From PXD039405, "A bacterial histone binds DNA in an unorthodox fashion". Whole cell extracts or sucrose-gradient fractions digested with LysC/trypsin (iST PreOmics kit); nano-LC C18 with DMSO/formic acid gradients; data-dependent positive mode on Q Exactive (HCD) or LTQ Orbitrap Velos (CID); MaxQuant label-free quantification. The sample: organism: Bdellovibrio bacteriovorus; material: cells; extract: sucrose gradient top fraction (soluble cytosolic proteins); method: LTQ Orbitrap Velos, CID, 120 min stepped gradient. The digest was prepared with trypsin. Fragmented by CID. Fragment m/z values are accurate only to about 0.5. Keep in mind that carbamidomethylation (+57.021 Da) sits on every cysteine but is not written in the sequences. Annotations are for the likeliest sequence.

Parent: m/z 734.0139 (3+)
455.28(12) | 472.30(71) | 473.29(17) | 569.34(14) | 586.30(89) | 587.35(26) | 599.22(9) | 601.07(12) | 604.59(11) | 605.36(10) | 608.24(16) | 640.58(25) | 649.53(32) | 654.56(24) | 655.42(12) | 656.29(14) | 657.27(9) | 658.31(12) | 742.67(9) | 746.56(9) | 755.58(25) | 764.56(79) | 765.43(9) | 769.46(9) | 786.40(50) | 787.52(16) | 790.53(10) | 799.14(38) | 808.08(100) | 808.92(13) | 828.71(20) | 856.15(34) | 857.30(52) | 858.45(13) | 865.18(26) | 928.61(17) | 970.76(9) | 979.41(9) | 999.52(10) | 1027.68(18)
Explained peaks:
472.30  y4
586.30  y5
786.40  y7
857.30  y8
928.61  y9
999.52  y10
746.56  y14 2+
608.24  b6
764.56  b15 2+
808.08  b16 2+
865.18  b17 2+
970.76  b19 2+
1027.68  b20 2+
656.29  y6-NH3
473.29  y4 M+1
587.35  y5 M+1
787.52  y7 M+1
858.45  y8 M+1
Best hit: HDGQAVTTEDFAAAISNPNNK (99%)
PTMs: none | Chemical formula: C92H142N28O35 | Calculated mass: 2199.0192 Da | Error: +0.3 ppm | Cleavages seen: 11 of 20 | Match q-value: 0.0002 | From protein: Aminopeptidase N (pepN, Q6MK88) | Taxon: Bdellovibrio bacteriovorus | Order not fixed by the main ion series: H1-V6, T8-F11, P18-N19